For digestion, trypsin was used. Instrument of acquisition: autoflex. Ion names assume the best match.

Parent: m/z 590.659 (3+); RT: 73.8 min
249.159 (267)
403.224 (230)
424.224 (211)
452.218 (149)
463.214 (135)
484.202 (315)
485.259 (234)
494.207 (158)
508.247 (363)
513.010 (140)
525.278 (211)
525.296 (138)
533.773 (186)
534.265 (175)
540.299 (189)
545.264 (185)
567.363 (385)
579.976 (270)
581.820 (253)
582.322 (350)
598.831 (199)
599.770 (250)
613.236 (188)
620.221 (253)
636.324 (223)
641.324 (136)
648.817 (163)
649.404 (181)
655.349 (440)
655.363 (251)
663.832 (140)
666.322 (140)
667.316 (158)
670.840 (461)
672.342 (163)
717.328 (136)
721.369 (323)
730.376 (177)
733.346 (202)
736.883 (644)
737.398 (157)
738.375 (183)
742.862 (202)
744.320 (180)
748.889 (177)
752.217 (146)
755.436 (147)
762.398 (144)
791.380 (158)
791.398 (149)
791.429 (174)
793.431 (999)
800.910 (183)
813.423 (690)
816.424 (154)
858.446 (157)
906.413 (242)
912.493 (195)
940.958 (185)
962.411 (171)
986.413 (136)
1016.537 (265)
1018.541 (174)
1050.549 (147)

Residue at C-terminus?
That is lysine (K).

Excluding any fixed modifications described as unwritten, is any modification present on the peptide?
No.

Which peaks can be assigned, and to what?
- y5, 567.363
- y7, 813.423
- y8, 912.493
- y9^2+, 525.278
- y10^2+, 581.820
- y11^2+, 655.349
- y12^2+, 736.883
- y13^2+, 793.431
- b11^2+, 670.840
- y10^2+ isotope, 582.322

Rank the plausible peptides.
1) ALLYFIHVMDHIAVK (very strong, 99%)

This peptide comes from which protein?
Ganglioside-induced differentiation-associated protein 2 (GDAP2, Q9NXN4), residues 370 to 384.

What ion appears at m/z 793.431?
The ion y13^2+ gives the peak at m/z 793.431; it corresponds to the last 13 residues (LYFIHVMDHIAVK), charge 2+.

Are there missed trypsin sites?
Missed sites: 0.